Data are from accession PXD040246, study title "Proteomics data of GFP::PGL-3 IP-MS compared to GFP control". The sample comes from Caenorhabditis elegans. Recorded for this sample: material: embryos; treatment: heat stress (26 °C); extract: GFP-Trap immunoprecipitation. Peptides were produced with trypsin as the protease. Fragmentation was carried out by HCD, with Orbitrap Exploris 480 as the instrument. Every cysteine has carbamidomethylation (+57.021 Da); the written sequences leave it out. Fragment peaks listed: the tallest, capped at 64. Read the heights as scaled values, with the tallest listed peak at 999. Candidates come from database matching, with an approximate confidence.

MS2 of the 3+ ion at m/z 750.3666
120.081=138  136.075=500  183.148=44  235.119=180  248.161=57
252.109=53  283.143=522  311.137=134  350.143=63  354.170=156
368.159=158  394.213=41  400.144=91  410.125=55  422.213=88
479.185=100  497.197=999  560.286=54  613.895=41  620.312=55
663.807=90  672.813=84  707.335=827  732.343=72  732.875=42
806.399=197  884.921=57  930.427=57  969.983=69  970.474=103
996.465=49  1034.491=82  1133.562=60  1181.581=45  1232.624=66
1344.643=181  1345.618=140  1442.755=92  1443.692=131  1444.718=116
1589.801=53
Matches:
1) YFGIGGHPTPSTEVVPLPHDE [90%]
Mods: none | Chemical formula: C103H149N25O32 | Precursor error: -0.9 ppm | Bond coverage: 9 of 20 | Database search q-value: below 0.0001 | Source protein: Protein dif-1 (dif-1, Q27257) | Residues: 292-312 | Observed mass: 2248.078 Da | Order not fixed by the main ion series: Y1-F2, G5-H7, P8-E13, P16-L17, H19-E21
Annotation: 400.144: y3, 497.197: y4, 707.335: y6, 354.170: y6++, 806.399: y7, 884.921: y17++, 969.983: y19++, 311.137: b2, 368.159: b3, 732.343: b7, 672.813: b13++, 1443.692: b14, 479.185: y4-H2O, 663.807: b13-H2O++, 283.143: a2, 235.119: int(HP), 252.109: int(GGH), 350.143: int(PHD), 120.081: imm(F), 136.075: imm(Y)